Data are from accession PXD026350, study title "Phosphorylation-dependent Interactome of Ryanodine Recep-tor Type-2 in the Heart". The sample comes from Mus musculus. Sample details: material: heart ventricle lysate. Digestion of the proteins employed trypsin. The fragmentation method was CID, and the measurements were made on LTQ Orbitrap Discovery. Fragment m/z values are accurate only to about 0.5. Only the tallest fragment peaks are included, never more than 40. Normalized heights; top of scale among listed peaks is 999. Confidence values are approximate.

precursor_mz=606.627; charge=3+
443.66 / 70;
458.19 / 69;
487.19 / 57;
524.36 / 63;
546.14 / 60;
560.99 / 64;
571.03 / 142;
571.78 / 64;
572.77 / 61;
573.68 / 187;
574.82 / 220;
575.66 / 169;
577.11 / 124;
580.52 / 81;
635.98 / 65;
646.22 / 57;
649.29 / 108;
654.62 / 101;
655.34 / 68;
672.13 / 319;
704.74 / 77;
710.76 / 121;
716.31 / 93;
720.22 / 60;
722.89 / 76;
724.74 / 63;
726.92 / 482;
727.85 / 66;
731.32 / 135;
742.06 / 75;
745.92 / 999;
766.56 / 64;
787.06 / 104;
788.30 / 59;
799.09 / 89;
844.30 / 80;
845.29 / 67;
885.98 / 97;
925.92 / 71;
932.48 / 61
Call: VTC[Propionamide]VVVDVSEDDPDVR
Probability correct: 35%
Measured neutral mass: 1816.859 Da
Matched peaks: 672.13 b6, 573.68 y10²⁺, 787.06 b7, 716.31 y6, 443.66 b8²⁺, 487.19 b9²⁺